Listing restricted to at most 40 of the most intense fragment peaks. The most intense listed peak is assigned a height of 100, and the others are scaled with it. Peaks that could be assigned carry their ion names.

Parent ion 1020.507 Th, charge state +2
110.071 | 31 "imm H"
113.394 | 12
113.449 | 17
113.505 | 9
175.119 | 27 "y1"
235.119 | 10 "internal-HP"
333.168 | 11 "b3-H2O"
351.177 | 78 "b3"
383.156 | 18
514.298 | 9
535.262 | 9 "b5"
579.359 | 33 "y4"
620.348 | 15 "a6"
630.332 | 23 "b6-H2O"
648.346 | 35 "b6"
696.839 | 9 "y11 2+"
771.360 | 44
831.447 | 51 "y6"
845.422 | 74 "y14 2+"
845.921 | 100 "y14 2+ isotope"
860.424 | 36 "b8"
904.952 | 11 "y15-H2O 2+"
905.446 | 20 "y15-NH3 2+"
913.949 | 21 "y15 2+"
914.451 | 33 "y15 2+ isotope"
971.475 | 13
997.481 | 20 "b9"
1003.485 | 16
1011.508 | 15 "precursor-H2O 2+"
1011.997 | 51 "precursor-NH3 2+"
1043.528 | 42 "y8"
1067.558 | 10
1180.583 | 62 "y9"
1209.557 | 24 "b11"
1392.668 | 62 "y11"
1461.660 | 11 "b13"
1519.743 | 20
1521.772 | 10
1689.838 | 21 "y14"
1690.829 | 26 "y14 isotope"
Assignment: VNHPSLPDHPDHDLYKR (99%)
Mods: none
Intensity explained: 84%
Bond coverage: 9 of 16
Protein match: O-acetylhomoserine/O-acetylserine sulfhydrylase (Amuc_2013, B2UP52)
Taxon: Akkermansia muciniphila

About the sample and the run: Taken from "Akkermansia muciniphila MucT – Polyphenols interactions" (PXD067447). Source species: Akkermansia muciniphila ATCC BAA-835. The sample: strain: MucT (ATCC BAA-835); material: cells; medium: basal medium; treatment: vehicle control; time: 12 h. For digestion, trypsin was used. Tandem mass spectra were obtained on Orbitrap Exploris 480 by means of HCD fragmentation.